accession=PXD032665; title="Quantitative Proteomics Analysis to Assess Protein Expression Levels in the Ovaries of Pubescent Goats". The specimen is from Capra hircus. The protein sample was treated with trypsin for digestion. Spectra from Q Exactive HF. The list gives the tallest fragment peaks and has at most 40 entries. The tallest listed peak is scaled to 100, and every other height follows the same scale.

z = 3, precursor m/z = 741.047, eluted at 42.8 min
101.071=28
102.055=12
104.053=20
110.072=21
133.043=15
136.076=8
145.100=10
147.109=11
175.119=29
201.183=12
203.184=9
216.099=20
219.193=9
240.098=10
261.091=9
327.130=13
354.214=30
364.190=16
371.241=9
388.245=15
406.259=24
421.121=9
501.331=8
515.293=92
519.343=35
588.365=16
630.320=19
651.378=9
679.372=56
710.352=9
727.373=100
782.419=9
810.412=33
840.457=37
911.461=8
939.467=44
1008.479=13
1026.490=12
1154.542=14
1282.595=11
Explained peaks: y1 175.119, y3 371.241, y5 515.293, y6 630.320, y7 727.373, y7++ 364.190, y8 840.457, b1 406.259, b2 519.343, b3 679.372, b4 810.412, b5 939.467, b6 1026.490, b7 1154.542, b8 1282.595, y3-NH3 354.214, y7-NH3 710.352, b2-H2O 501.331, b6-H2O 1008.479, a3 651.378, a4 782.419, a5 911.461, int. SQ 216.099, int. ME 261.091, int. C(cam)ME 421.121, Imm-Q 101.071, Imm-E 102.055, Imm-M 104.053, Imm-C(cam) 133.043
Proposed sequence: (itraq8)-TLC(cam)MESQQVLPDGSPVR 99%
Modifications: an iTRAQ 8-plex tag on the N-terminus and carbamidomethylation on C3; Formula: C86[13C]7H157N26[15N]O31S2; Theoretical neutral mass: 2220.1185 Da; Share of listed intensity explained: 84%; Neutral mass: 2220.119 Da